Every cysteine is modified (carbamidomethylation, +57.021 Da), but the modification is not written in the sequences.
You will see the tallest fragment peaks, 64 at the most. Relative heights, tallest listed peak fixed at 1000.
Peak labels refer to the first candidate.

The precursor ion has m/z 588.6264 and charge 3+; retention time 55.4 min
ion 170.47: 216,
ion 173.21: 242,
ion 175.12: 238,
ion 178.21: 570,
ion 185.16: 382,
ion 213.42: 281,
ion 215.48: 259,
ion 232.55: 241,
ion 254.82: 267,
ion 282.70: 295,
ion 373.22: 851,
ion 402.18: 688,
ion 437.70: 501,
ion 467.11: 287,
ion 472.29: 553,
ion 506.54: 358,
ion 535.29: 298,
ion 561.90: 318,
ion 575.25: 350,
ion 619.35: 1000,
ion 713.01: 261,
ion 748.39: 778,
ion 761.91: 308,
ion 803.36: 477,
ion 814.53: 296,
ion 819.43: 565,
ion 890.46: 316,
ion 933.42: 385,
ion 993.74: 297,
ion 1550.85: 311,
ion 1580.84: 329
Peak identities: 175.12 y1, 373.22 y3, 472.29 y4, 575.25 b6, 619.35 y5, 748.39 y6, 803.36 b8, 819.43 y7, 890.46 y8
Likeliest peptide: VM[Oxidation]AADAIDAAAEFVPTR (prob. 99%)
Formula: C76H122N20O26S
Monoisotopic mass: 1762.8560 Da
Precursor mass error: +0.8 ppm
Intensity explained: 41%
Source protein: Glycerol-3-phosphate dehydrogenase (MSMEG_1736, A0QT70)
Taxon: Mycolicibacterium smegmatis
Residues the ladder does not order: V1-A6, I7-D8, P15-T16

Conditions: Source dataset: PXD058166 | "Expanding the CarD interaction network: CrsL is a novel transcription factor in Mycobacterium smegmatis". The biological source of the sample is Mycolicibacterium smegmatis. Sample conditions: material: cells; genotype: CarD-FLAG; treatment: anhydrotetracycline induction; dose: 1 ng/mL anhydrotetracycline; time: stationary phase (24 h); medium: Middlebrook 7H9 with 0.2% glycerol and 0.05% Tween 80; extract: anti-FLAG immunoprecipitation eluate. Enzyme: trypsin. Fragmentation was carried out by HCD, with Orbitrap Fusion Lumos as the instrument.